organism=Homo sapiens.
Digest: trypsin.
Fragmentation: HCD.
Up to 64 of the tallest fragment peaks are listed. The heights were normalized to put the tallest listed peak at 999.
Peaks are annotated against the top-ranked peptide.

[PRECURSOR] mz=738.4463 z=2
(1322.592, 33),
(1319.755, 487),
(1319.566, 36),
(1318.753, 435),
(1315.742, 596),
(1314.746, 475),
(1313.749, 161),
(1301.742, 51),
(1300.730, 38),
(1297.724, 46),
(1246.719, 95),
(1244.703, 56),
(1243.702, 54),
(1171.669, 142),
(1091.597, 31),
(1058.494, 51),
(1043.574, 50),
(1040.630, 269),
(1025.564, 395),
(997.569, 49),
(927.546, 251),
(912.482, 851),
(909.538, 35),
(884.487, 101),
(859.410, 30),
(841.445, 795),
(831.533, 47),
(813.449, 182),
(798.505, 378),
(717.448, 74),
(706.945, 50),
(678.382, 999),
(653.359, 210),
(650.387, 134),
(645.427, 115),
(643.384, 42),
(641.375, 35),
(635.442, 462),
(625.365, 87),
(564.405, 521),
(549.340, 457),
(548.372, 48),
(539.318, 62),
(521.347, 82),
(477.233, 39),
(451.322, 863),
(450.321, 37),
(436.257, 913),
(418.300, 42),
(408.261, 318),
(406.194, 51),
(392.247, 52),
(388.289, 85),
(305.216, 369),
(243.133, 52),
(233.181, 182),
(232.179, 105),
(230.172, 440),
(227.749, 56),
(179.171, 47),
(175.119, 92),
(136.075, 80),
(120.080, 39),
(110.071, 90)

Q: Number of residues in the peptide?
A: Peptide length = 7 residues.

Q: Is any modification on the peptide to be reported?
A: Yes, the following: a TMTpro tag on the N-terminus and a TMTpro tag on K7.

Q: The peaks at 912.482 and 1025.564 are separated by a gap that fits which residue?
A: The difference is 113.082, which corresponds to leucine or isoleucine (L/I), residue mass 113.084.

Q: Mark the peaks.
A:
  678.38 b3
  436.26 b1
  451.32 y1
  912.48 b5
  841.45 b4
  564.41 y2
  635.44 y3
  549.34 b2
  1025.56 b6
  798.51 y4
  305.22 cleaved tag
  408.26 a1
  1040.63 y6
  927.55 y5
  813.45 a4
  650.39 a3
  884.49 a5
  521.35 a2
  136.08 Imm-Y
  243.13 internal LE
  406.19 internal LEY
  997.57 a6
  477.23 internal LEYA
  909.54 y5-18

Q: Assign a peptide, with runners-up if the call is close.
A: [+304.2071]-MLEYALK[+304.2071]
P(correct): 0.99

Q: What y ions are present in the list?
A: y1, y2, y3, y4, y5 and y6.

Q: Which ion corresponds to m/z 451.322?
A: m/z 451.322 = y1; the last residue (K), charge 1+.

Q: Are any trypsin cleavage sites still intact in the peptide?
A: There are none.

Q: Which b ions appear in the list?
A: b1, b2, b3, b4, b5 and b6.